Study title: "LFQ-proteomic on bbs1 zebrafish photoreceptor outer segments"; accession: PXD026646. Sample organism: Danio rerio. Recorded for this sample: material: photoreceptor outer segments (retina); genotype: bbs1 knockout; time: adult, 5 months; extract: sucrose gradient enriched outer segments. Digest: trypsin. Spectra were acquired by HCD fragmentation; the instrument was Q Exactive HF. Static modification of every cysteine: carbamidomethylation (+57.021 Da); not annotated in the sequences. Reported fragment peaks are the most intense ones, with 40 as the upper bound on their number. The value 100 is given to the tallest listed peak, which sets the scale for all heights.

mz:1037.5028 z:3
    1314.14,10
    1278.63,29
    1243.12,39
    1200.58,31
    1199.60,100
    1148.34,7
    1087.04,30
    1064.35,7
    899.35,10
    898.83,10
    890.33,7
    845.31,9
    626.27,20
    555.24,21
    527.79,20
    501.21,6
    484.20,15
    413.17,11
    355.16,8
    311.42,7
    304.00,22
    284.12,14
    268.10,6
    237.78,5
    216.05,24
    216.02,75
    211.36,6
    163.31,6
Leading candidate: [Acetyl]-SAPDAAASPGAPGAPEGEGGAPAQPPNLTSNRR
Confidence: about even
Ion assignments:
    1314.14,10 y28^2
    1278.63,29 y27^2
    1243.12,39 y26^2
    1200.58,31 unassigned
    1199.60,100 y25^2
    1148.34,7 unassigned
    1087.04,30 y22^2
    1064.35,7 unassigned
    899.35,10 unassigned
    898.83,10 unassigned
    890.33,7 unassigned
    845.31,9 unassigned
    626.27,20 b7
    555.24,21 b6
    527.79,20 y9^2
    501.21,6 unassigned
    484.20,15 b5
    413.17,11 b4
    355.16,8 internal APDA
    311.42,7 unassigned
    304.00,22 unassigned
    284.12,14 internal APD
    268.10,6 unassigned
    237.78,5 unassigned
    216.05,24 unassigned
    216.02,75 unassigned
    211.36,6 unassigned
    163.31,6 unassigned